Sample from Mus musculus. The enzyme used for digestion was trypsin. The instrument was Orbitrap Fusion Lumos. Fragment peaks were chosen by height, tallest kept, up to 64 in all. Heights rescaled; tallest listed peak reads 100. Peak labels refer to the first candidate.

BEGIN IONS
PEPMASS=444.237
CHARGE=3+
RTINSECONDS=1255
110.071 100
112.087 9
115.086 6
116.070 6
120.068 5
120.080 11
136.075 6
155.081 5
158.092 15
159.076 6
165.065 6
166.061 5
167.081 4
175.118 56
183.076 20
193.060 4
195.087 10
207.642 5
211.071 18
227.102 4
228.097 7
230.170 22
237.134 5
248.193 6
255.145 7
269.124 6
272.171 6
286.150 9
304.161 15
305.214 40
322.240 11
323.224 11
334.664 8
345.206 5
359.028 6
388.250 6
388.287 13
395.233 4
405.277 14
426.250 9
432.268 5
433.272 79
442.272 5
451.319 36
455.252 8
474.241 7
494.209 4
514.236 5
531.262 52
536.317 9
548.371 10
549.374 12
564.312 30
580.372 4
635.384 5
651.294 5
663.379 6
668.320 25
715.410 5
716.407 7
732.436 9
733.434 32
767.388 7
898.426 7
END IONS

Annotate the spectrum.
175.118: y1 +R | 474.241: y4 +GNQ | 531.262: y5 +G | 668.320: y6 +H | 334.664: y6++ | 767.388: y7 +V | 898.426: y8 +M | 433.272: b1 +(tmtpro)-Q | 564.312: b2 +M | 663.379: b3 +V | 158.092: y1-NH3 | 286.150: y2-NH3 | 514.236: y5-NH3 | 651.294: y6-NH3 | 405.277: a1 | 536.317: a2 | 635.384: a3 | 195.087: internal HG | 237.134: internal VH | 110.071: H immonium | 112.087: R-NH3 immonium | 305.214: intact tag

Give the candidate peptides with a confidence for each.
(tmtpro)-QMVHGGNQR
Probability: 99%

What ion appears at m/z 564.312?
m/z 564.312 corresponds to b2, i.e. the first 2 residues (QM), charge 1+.

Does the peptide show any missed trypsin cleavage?
No missed sites.

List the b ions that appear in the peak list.
b1, b2 and b3.